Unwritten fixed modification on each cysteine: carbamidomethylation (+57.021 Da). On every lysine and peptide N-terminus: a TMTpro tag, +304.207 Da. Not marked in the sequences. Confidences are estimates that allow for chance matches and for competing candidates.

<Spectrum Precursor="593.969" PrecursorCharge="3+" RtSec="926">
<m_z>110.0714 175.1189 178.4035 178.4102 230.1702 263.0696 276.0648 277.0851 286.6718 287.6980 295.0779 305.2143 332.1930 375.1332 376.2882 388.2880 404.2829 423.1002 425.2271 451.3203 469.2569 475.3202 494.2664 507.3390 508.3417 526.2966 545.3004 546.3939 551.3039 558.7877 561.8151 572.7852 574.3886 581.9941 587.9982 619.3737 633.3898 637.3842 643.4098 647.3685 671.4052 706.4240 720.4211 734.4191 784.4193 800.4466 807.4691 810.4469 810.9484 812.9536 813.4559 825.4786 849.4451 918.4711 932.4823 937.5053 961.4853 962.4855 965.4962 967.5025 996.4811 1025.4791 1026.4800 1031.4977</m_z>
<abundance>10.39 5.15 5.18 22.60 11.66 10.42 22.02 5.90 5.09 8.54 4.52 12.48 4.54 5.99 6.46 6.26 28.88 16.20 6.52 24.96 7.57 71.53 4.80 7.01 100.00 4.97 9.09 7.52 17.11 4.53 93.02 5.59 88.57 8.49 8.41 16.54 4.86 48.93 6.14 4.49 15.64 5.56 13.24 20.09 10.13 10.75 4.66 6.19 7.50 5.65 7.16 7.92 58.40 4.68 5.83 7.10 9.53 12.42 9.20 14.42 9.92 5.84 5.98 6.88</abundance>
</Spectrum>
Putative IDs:
1. VAVCDM[Oxidation]M[Oxidation]EGK 0.99
Modifications: oxidation on M6 and oxidation on M7 | Elemental formula: C61[13C]14H128N14[15N]4O24S3 | Intensity explained: 59% | Bond coverage: 9 of 9 | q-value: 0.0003 | Protein match: Ubiquitin-conjugating enzyme E2 Z (UBE2Z, Q9H832) | Protein positions: 251-260 | Species: Homo sapiens | Observed mass: 1778.885 Da
Explained peaks: [(263.07, "DM[Oxidation] internal"), (276.06, "CD internal"), (277.09, "M[Oxidation]E internal"), (295.08, "M[Oxidation]M[Oxidation] internal"), (305.21, "intact tag"), (375.13, "VCD internal"), (376.29, "a1"), (404.28, "b1"), (423.10, "CDM[Oxidation] internal"), (451.32, "y1"), (475.32, "b2"), (508.34, "y2"), (546.39, "a3"), (574.39, "b3"), (619.37, "y3-18"), (637.38, "y3"), (706.42, "a4"), (720.42, "y4-64"), (734.42, "b4"), (784.42, "y4"), (849.45, "b5"), (932.48, "b6-64"), (996.48, "b6")]

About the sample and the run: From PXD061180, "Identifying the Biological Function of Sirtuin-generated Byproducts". The sample was obtained from Homo sapiens. The sample: strain: HCT116; material: cell lysate; extract: soluble fraction after 48-58 °C heat gradient; multiplexed treatments: water control, O-acetyl-ADP-ribose, ADP-ribose, nicotinamide, NAD, AMP (1 mM each). The peptides result from digestion with trypsin. Fragmentation was carried out by HCD, with Orbitrap Fusion Lumos as the instrument.